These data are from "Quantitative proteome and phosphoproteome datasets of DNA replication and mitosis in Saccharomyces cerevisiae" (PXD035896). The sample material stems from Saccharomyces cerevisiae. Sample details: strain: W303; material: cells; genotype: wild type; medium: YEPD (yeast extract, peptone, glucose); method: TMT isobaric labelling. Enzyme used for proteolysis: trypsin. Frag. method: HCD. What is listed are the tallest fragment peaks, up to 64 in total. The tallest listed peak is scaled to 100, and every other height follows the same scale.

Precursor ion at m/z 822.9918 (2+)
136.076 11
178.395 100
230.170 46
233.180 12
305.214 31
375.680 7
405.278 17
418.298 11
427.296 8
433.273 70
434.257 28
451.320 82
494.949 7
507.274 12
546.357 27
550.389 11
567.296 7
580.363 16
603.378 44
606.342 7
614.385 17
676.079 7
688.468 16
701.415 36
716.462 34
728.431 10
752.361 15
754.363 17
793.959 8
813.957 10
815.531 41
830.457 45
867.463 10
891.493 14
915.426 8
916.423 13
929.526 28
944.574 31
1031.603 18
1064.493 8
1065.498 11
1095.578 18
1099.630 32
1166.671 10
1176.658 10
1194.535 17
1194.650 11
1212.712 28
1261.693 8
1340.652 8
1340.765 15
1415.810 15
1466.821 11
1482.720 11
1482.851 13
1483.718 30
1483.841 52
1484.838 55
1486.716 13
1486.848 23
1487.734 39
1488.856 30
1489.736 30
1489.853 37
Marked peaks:
* 451.320 = y1
* 433.273 = b1
* 830.457 = y4
* 603.378 = b3
* 815.531 = b5
* 701.415 = y3
* 716.462 = b4
* 1099.630 = y7
* 944.574 = b6
* 305.214 = intact tag
* 929.526 = y5
* 1212.712 = y8
* 546.357 = b2
* 1031.603 = b7
* 405.278 = a1
* 614.385 = y2
* 688.468 = a4
* 136.076 = immonium Y
* 1176.658 = b8-H2O
Top candidate: [+304.2071]-QLGIVESYK[+304.2071]
ID confidence: 0.99
PTMs: a TMTpro tag on the N-terminus and a TMTpro tag on K9 | Theoretical neutral mass: 1643.9744 Da | Error: -3.2 ppm | Matched intensity: 42% | Cleavages seen: 8 of 8 | Taxon: Saccharomyces cerevisiae | Stretches of unproven order: none